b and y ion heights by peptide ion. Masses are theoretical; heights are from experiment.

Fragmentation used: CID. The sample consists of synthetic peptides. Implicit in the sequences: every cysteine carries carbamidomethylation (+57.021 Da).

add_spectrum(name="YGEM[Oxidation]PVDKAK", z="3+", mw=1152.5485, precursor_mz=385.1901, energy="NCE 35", ms2=[(147.113, 40, "y(1)"), (173.626, 20, "y(3)^2+"), (218.150, 10, "y(2)"), (221.092, 70, "b(2)"), (329.200, 70, "y(6)^2+"), (346.245, 20, "y(3)"), (350.135, 20, "b(3)"), (402.718, 130, "y(7)^2+"), (461.272, 160, "y(4)"), (467.239, 170, "y(8)^2+"), (495.750, 999, "y(9)^2+"), (497.170, 140, "b(4)"), (504.229, 10, "b(9)^2+"), (594.223, 10, "b(5)"), (657.393, 50, "y(6)")])

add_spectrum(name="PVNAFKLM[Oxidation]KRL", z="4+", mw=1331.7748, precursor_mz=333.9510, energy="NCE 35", ms2=[(197.128, 20, "b(2)"), (288.203, 20, "y(2)"), (311.171, 50, "b(3)"), (317.865, 999, "y(7)^3+"), (338.712, 10, "y(5)^2+"), (379.558, 20, "y(9)^3+"), (382.208, 60, "b(4)"), (385.732, 50, "b(7)^2+"), (401.234, 40, "b(10)^3+"), (402.760, 200, "y(6)^2+"), (412.581, 120, "y(10)^3+"), (416.298, 20, "y(3)"), (476.294, 110, "y(7)^2+"), (511.813, 110, "y(8)^2+"), (568.834, 60, "y(9)^2+")])

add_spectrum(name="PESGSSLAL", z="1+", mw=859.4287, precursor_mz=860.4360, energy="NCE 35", ms2=[(314.135, 184, "b(3)"), (371.156, 102, "b(4)"), (403.255, 20, "y(4)"), (458.188, 316, "b(5)"), (545.220, 92, "b(6)"), (547.309, 51, "y(6)"), (634.341, 285, "y(7)"), (658.304, 540, "b(7)"), (729.341, 999, "b(8)"), (763.383, 20, "y(8)")])

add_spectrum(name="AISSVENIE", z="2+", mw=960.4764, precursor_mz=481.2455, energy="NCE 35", ms2=[(148.060, 396, "y(1)"), (185.128, 79, "b(2)"), (261.145, 349, "y(2)"), (272.160, 48, "b(3)"), (359.193, 63, "b(4)"), (375.187, 396, "y(3)"), (458.261, 491, "b(5)"), (504.230, 682, "y(4)"), (587.304, 333, "b(6)"), (603.298, 127, "y(5)"), (690.330, 63, "y(6)"), (701.346, 333, "b(7)"), (777.362, 174, "y(7)"), (814.430, 999, "b(8)")])

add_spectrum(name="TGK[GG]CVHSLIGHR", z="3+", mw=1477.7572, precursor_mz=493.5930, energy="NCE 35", ms2=[(159.076, 20, "b(2)"), (175.119, 30, "y(1)"), (185.103, 20, "y(3)^2+"), (201.111, 20, "b(3)^2+"), (312.178, 20, "y(2)"), (330.660, 10, "b(5)^2+"), (341.703, 40, "y(6)^2+"), (369.199, 150, "y(3)"), (399.190, 50, "b(6)^2+"), (401.214, 170, "b(3)"), (410.233, 130, "y(7)^2+"), (442.706, 80, "b(7)^2+"), (459.767, 240, "y(8)^2+"), (482.283, 999, "y(4)"), (499.248, 20, "b(8)^2+"), (539.782, 240, "y(9)^2+"), (555.790, 80, "b(9)^2+"), (561.245, 20, "b(4)"), (584.301, 20, "b(10)^2+"), (595.367, 90, "y(5)"), (652.830, 60, "b(11)^2+"), (660.313, 230, "b(5)"), (682.399, 390, "y(6)"), (689.362, 180, "y(11)^2+"), (797.372, 10, "b(6)")])

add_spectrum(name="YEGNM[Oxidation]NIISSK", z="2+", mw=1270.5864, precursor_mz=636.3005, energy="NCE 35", ms2=[(234.145, 50, "y(2)"), (293.113, 250, "b(2)"), (321.177, 370, "y(3)"), (350.135, 30, "b(3)"), (434.261, 270, "y(4)"), (464.178, 20, "b(4)"), (490.247, 120, "y(9)^2+"), (547.345, 40, "y(5)"), (554.769, 70, "y(10)^2+"), (611.213, 30, "b(5)"), (661.388, 100, "y(6)"), (725.256, 10, "b(6)"), (808.423, 90, "y(7)"), (838.340, 80, "b(7)"), (922.466, 70, "y(8)"), (951.424, 150, "b(8)"), (979.488, 999, "y(9)"), (1038.456, 20, "b(9)"), (1108.530, 30, "y(10)"), (1125.488, 20, "b(10)")])

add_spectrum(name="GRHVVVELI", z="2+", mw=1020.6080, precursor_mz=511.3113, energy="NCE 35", ms2=[(245.186, 70, "y(2)"), (324.701, 20, "b(6)^2+"), (374.229, 30, "y(3)"), (389.222, 250, "b(7)^2+"), (445.764, 999, "b(8)^2+"), (450.257, 40, "b(4)"), (473.297, 30, "y(4)"), (549.326, 120, "b(5)"), (572.365, 10, "y(5)"), (648.394, 150, "b(6)"), (777.437, 140, "b(7)"), (890.521, 40, "b(8)")])

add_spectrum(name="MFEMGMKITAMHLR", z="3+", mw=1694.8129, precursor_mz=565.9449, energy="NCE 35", ms2=[(175.119, 10, "y(1)"), (279.116, 120, "b(2)"), (288.203, 20, "y(2)"), (314.173, 10, "y(5)^2+"), (364.697, 30, "y(6)^2+"), (408.159, 90, "b(3)"), (421.239, 20, "y(7)^2+"), (425.262, 70, "y(3)"), (485.287, 50, "y(8)^2+"), (535.248, 30, "b(9)^2+"), (539.199, 40, "b(4)"), (550.807, 80, "y(9)^2+"), (556.302, 110, "y(4)"), (579.318, 90, "y(10)^2+"), (627.340, 80, "y(5)"), (636.286, 10, "b(11)^2+"), (644.838, 350, "y(11)^2+"), (704.816, 10, "b(12)^2+"), (709.359, 999, "y(12)^2+"), (727.261, 120, "b(6)"), (728.387, 150, "y(6)"), (761.358, 20, "b(13)^2+"), (782.893, 579, "y(13)^2+"), (841.471, 40, "y(7)"), (855.356, 20, "b(7)"), (968.440, 20, "b(8)"), (969.566, 20, "y(8)")])

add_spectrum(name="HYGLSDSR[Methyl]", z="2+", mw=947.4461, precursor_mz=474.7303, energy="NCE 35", ms2=[(189.135, 50, "y(1)"), (276.167, 999, "y(2)"), (301.130, 500, "b(2)"), (358.151, 40, "b(3)"), (380.667, 10, "b(7)^2+"), (391.194, 10, "y(3)"), (406.201, 30, "y(7)^2+"), (558.267, 10, "b(5)"), (591.310, 50, "y(5)"), (648.331, 769, "y(6)"), (673.294, 869, "b(6)"), (760.326, 20, "b(7)"), (811.394, 290, "y(7)")])

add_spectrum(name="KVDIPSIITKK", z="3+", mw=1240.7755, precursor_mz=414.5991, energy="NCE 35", ms2=[(147.113, 44, "y(1)"), (228.171, 15, "b(2)"), (245.173, 294, "y(4)^2+"), (275.208, 44, "y(2)"), (277.171, 29, "b(5)^2+"), (301.715, 206, "y(5)^2+"), (320.687, 73, "b(6)^2+"), (343.198, 103, "b(3)"), (345.231, 44, "y(6)^2+"), (376.255, 558, "y(3)"), (377.229, 132, "b(7)^2+"), (393.758, 176, "y(7)^2+"), (433.771, 15, "b(8)^2+"), (450.300, 264, "y(8)^2+"), (456.282, 250, "b(4)"), (484.295, 15, "b(9)^2+"), (489.340, 999, "y(4)"), (507.813, 309, "y(9)^2+"), (548.342, 132, "b(10)^2+"), (557.348, 823, "y(10)^2+"), (602.424, 147, "y(5)"), (640.366, 338, "b(6)"), (689.456, 118, "y(6)"), (753.451, 250, "b(7)"), (786.508, 73, "y(7)"), (866.535, 29, "b(8)")])